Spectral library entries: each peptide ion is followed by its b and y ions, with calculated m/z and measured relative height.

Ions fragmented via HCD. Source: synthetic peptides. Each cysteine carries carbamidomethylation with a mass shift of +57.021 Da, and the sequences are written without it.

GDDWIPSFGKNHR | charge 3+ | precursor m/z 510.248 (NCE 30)
{173.056, 10} [b2] {175.119, 4} [y1] {288.083, 6} [b3] {306.172, 2} [y5 2+] {379.706, 5} [y6 2+]
{423.222, 8} [y7 2+] {471.749, 100} [y8 2+] {474.162, 4} [b4] {528.291, 30} [y9 2+] {587.246, 1} [b5]
{611.337, 6} [y5] {621.331, 5} [y10 2+] {678.844, 6} [y11 2+] {758.406, 7} [y6] {845.438, 11} [y7]
{942.490, 19} [y8]

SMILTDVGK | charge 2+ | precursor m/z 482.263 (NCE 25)
{147.113, 1} [y1] {204.134, 6} [y2] {219.080, 82} [b2] {303.203, 10} [y3] {332.164, 25} [b3]
{373.226, 14} [y7 2+] {418.230, 6} [y4] {438.747, 3} [y8 2+] {445.248, 3} [b4] {519.277, 43} [y5]
{632.361, 87} [y6] {745.445, 100} [y7]

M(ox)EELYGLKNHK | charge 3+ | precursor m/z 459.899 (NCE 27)
{147.113, 30} [y1] {263.658, 6} [y4 2+] {277.085, 18} [b2] {284.172, 9} [y2] {320.200, 6} [y5 2+]
{348.711, 26} [y6 2+] {398.215, 17} [y3] {406.128, 14} [b3] {430.243, 52} [y7 2+] {486.785, 62} [y8 2+]
{519.212, 8} [b4] {526.310, 21} [y4] {547.763, 9} [b9 2+] {551.306, 100} [y9 2+] {615.828, 51} [y10 2+]
{639.394, 4} [y5] {696.415, 22} [y6] {739.297, 3} [b6] {859.478, 10} [y7] {972.562, 2} [y8]
{1094.519, 3} [b9]

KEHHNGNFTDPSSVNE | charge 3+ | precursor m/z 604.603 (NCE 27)
{148.060, 51} [y1] {258.145, 3} [b2] {262.103, 100} [y2] {361.172, 5} [y3] {395.204, 3} [b3]
{409.189, 4} [b7 2+] {482.723, 7} [b8 2+] {532.263, 5} [b4] {533.247, 9} [b9 2+] {590.760, 93} [b10 2+]
{632.289, 4} [y6] {639.286, 9} [b11 2+] {646.306, 12} [b5] {682.803, 32} [b12 2+] {703.327, 5} [b6]
{709.303, 8} [y13 2+] {726.319, 95} [b13 2+] {775.853, 79} [b14 2+] {832.874, 45} [b15 2+] {1180.513, 29} [b10]

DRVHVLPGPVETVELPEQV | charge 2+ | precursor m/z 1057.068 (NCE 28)
{246.145, 20} [y2] {472.240, 100} [y4] {585.324, 21} [y5] {600.330, 5} [b11 2+] {607.331, 23} [b5]
{714.367, 4} [y6] {720.415, 60} [b6] {764.910, 46} [b14 2+] {821.452, 30} [b15 2+] {869.978, 7} [b16 2+]
{874.489, 5} [b8] {934.499, 17} [b17 2+] {998.529, 26} [b18 2+] {1199.653, 6} [b11] {1300.701, 6} [b12]
{1393.721, 8} [y13] {1399.769, 5} [b13] {1528.812, 6} [b14] {1641.896, 8} [b15]

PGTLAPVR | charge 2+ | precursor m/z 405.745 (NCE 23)
{155.081, 36} [b2] {175.119, 7} [y1] {256.129, 34} [b3] {278.184, 2} [y5 2+] {328.708, 3} [y6 2+]
{369.213, 16} [b4] {371.240, 53} [y3] {440.250, 15} [b5] {442.277, 77} [y4] {555.361, 53} [y5]
{636.372, 2} [b7] {656.409, 61} [y6] {713.430, 100} [y7]

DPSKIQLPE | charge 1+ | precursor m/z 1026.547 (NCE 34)
{213.087, 29} [b2] {245.113, 43} [y2] {300.119, 45} [b3] {358.197, 7} [y3] {428.214, 85} [b4]
{486.256, 2} [y4] {541.298, 93} [b5] {669.357, 83} [b6] {727.435, 4} [y6] {782.441, 100} [b7]
{814.467, 2} [y7] {879.493, 4} [b8] {911.520, 9} [y8]

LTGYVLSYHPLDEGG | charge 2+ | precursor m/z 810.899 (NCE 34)
{133.061, 5} [y2] {215.139, 48} [b2] {262.103, 2} [y3] {272.160, 15} [b3] {377.130, 7} [y4]
{435.224, 16} [b4] {490.214, 3} [y5] {534.292, 9} [b5] {587.267, 100} [y6] {647.376, 1} [b6]
{724.326, 25} [y7] {887.389, 11} [y8] {974.421, 34} [y9] {1034.531, 2} [b9] {1087.505, 45} [y10]
{1186.574, 22} [y11] {1349.637, 3} [y12] {1406.659, 16} [y13] {1507.706, 4} [y14]

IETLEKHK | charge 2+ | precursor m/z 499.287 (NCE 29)
{147.113, 9} [y1] {243.134, 62} [b2] {284.172, 11} [y2] {344.182, 16} [b3] {378.224, 16} [y6 2+]
{442.745, 14} [y7 2+] {541.309, 12} [y4] {654.393, 12} [y5] {755.441, 100} [y6] {884.484, 32} [y7]

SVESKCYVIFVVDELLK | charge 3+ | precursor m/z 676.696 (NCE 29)
{147.113, 17} [y1] {187.108, 22} [b2] {260.197, 12} [y2] {316.150, 7} [b3] {373.281, 7} [y3]
{403.182, 2} [b4] {408.247, 3} [y7 2+] {427.689, 9} [b7 2+] {477.223, 18} [b8 2+] {481.781, 9} [y8 2+]
{502.324, 14} [y4] {531.277, 5} [b5] {533.766, 10} [b9 2+] {607.300, 8} [b10 2+] {617.350, 33} [y5]
{656.834, 3} [b11 2+] {669.389, 3} [y11 2+] {691.308, 9} [b6] {716.419, 100} [y6] {763.882, 2} [b13 2+]
{813.452, 4} [y13 2+] {815.487, 79} [y7] {854.371, 38} [b7] {856.968, 4} [y14 2+] {884.945, 11} [b15 2+]
{921.490, 10} [y15 2+] {953.440, 67} [b8] {962.556, 96} [y8] {1066.524, 35} [b9] {1075.640, 32} [y9]
{1174.708, 2} [y10] {1213.592, 9} [b10] {1497.802, 2} [y12]

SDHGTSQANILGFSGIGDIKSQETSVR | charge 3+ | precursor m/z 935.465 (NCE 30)
{175.119, 24} [y1] {340.125, 49} [b3] {361.219, 5} [y3] {397.147, 25} [b4] {449.686, 20} [b9 2+]
{462.267, 22} [y4] {467.751, 26} [y8 2+] {498.194, 28} [b5] {506.228, 20} [b10 2+] {524.293, 44} [y9 2+]
{585.226, 6} [b6] {591.281, 25} [b12 2+] {610.318, 26} [y11 2+] {664.815, 5} [b13 2+] {666.859, 14} [y12 2+]
{695.370, 28} [y13 2+] {708.331, 5} [b14 2+] {713.285, 25} [b7] {719.368, 23} [y6] {738.886, 30} [y14 2+]
{784.322, 31} [b8] {806.400, 100} [y7] {812.420, 29} [y15 2+] {840.931, 44} [y16 2+] {879.408, 7} [b18 2+]
{897.473, 51} [y17 2+] {898.365, 61} [b9] {934.495, 69} [y8] {954.015, 8} [y18 2+] {1011.037, 22} [y19 2+]
{1011.449, 53} [b10] {1046.555, 29} [y20 2+] {1047.579, 40} [y9] {1110.585, 21} [y21 2+] {1124.533, 37} [b11]
{1154.101, 17} [y22 2+] {1162.606, 18} [y10] {1181.555, 29} [b12] {1204.624, 21} [y23 2+] {1219.628, 92} [y11]
{1233.135, 52} [y24 2+] {1328.623, 18} [b13] {1332.712, 8} [y12] {1389.733, 25} [y13] {1472.676, 6} [b15]
{1476.765, 30} [y14] {1680.855, 23} [y16]

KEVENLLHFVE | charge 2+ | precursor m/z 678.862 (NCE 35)
{148.060, 7} [y1] {247.129, 5} [y2] {258.145, 8} [b2] {357.213, 6} [b3] {394.197, 5} [y3]
{482.267, 100} [b8 2+] {486.256, 4} [b4] {531.256, 24} [y4] {555.801, 31} [b9 2+] {600.299, 3} [b5]
{605.335, 9} [b10 2+] {644.340, 5} [y5] {713.383, 12} [b6] {757.424, 2} [y6] {826.467, 53} [b7]
{871.467, 3} [y7] {963.526, 20} [b8] {1000.510, 4} [y8] {1099.578, 8} [y9] {1110.594, 4} [b9]
{1228.621, 5} [y10]